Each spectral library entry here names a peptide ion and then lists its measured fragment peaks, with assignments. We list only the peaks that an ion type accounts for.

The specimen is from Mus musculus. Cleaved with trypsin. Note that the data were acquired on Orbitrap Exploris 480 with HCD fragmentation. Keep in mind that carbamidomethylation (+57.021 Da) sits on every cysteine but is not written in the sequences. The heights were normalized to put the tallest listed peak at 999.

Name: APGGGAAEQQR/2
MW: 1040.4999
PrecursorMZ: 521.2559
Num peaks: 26
112.087 34 imm R-NH3
127.087 51 int. PG-CO
141.102 235 a2
155.081 138 int. PG
158.092 23 y1-NH3
169.097 111 b2
175.119 165 y1
212.104 63 int. PGG
226.120 57 b3
269.124 70 int. PGGG
286.150 44 y2-NH3
303.177 33 y2
340.161 37 b5
431.233 87 y3
476.728 29 y10-H2O^2
485.738 524 y10^2
512.254 40 prec-H2O^2
512.744 40 prec-NH3^2
560.279 121 y4
631.315 153 y5
702.356 69 y6
759.374 123 y7
816.392 281 y8
856.395 33 y9-NH3
873.416 999 y9
970.468 58 y10
Probability: 99%

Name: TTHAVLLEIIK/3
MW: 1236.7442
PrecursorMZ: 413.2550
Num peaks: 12
110.071 490 imm H
129.102 880 y1-H2O
130.086 514 y1-NH3
147.113 999 y1
260.196 506 y2
373.279 275 y3
411.197 768 b4
484.311 271 y4-H2O
502.323 526 y4
510.266 588 b5
615.406 408 y5
623.348 274 b6
Probability: 99%

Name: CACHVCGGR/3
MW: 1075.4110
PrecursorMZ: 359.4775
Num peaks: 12
110.071 999 imm H
112.087 81 imm R-NH3
133.043 319 a1
158.093 137 y1-NH3
175.119 795 y1
204.080 110 a2
289.162 161 y3
343.163 302 y6^2
423.180 174 y7^2
449.192 447 y4
548.261 360 y5
685.316 101 y6
Probability: 99%

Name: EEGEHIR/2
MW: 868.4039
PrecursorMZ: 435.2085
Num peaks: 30
110.071 858 imm H
112.087 86 imm R-NH3
158.091 85 y1-NH3
159.076 85 int. EG-CO
175.119 841 y1
187.071 137 int. EG
223.156 67 int. HI-CO
231.097 376 a2
241.081 298 b2-H2O
251.150 47 int. HI
259.092 66 b2
268.650 95 y4-H2O^2
271.177 60 y2-NH3
288.202 628 y2
297.163 46 y5-H2O^2
298.104 69 b3-H2O
306.166 283 y5^2
324.130 148 int. GEH
361.682 270 y6-H2O^2
370.689 58 y6^2
425.261 788 y3
426.204 590 prec-H2O^2
437.215 47 int. GEHI
536.296 50 y4-H2O
554.303 138 y4
564.204 145 b5-H2O
594.302 131 y5-NH3
611.325 999 y5
722.352 80 y6-H2O
740.370 197 y6
Probability: 99%